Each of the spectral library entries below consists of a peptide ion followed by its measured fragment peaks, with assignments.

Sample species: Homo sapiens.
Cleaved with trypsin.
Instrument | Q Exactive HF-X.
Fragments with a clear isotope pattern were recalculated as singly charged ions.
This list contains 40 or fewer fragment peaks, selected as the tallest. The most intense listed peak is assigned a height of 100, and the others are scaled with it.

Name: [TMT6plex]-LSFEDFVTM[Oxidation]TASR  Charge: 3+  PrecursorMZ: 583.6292
1051.714, 6
969.500, 9
968.496, 6 b6
941.505, 5
821.428, 100 b5
717.392, 13 y7-CH4SO
706.400, 14 b4
682.321, 17 y6
618.323, 51 y6-CH4SO
581.274, 6 y5
577.357, 17 b3
574.297, 6
549.362, 6 a3
536.309, 5
517.274, 13 y5-CH4SO
491.259, 5
434.237, 18 y4
430.288, 22 b2
386.261, 5
384.232, 12
376.277, 17
343.256, 17 b1
341.705, 6
333.189, 10 y3
329.703, 6
316.695, 7
315.261, 8 a1
303.687, 5
262.152, 5 y2
261.161, 7
245.125, 6 y2-NH3
235.109, 6 int. SF
230.171, 57 tag ion
183.150, 5
175.120, 16 y1
158.093, 5 y1-NH3
136.076, 23
120.081, 99 imm. F
110.072, 10
102.055, 14 imm. E
Est. probability: 0.99

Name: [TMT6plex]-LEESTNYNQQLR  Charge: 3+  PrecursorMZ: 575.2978
2565.545, 17
2560.534, 6
2142.277, 6
1437.917, 7
1409.921, 17
1173.803, 26
1172.802, 6
1152.672, 13
1124.676, 8
1104.660, 11
1053.600, 22
1017.682, 8
903.466, 6 b6
733.535, 5
688.373, 10 b4
670.366, 8 b4-H2O
658.367, 23 y5
601.341, 22 b3
573.347, 6 a3
544.322, 9 y4
473.331, 16
472.298, 25 b2
416.263, 6 y3
376.277, 27
343.255, 14 b1
315.260, 6 a1
288.204, 9 y2
248.182, 13
230.171, 100 tag ion
186.154, 5
175.120, 32 y1
173.150, 8
158.093, 8 y1-NH3
156.124, 5
147.113, 6
136.076, 68 imm. Y
120.081, 12
110.072, 30
102.055, 14 imm. E
101.071, 9 imm. Q
Est. probability: 0.99

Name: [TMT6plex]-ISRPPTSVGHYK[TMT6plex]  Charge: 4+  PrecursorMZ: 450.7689
1800.054, 5 precursor
1261.724, 7 b10
1233.729, 21 a10
1124.666, 80 b9
1096.671, 28 a9
1079.678, 15
1067.642, 9 b8
1039.649, 29 a8
968.575, 19 b7
950.564, 4 b7-H2O
940.579, 13 a7
819.284, 9
747.298, 4
733.420, 5 y4
729.287, 5
676.399, 9 y3
666.415, 5 b4-NH3
633.378, 5
617.318, 18
616.316, 6
611.364, 4
586.389, 7 b3
569.362, 9 b3-NH3
539.340, 47 y2
487.273, 20
447.314, 4
433.298, 14
411.247, 13
376.277, 56 y1
358.229, 15
343.255, 5 b1
330.235, 4
312.178, 13
248.181, 4
230.171, 38 tag ion
175.119, 19
167.093, 5
136.076, 40 imm. Y
110.072, 100 imm. H
102.055, 6
Est. probability: 0.99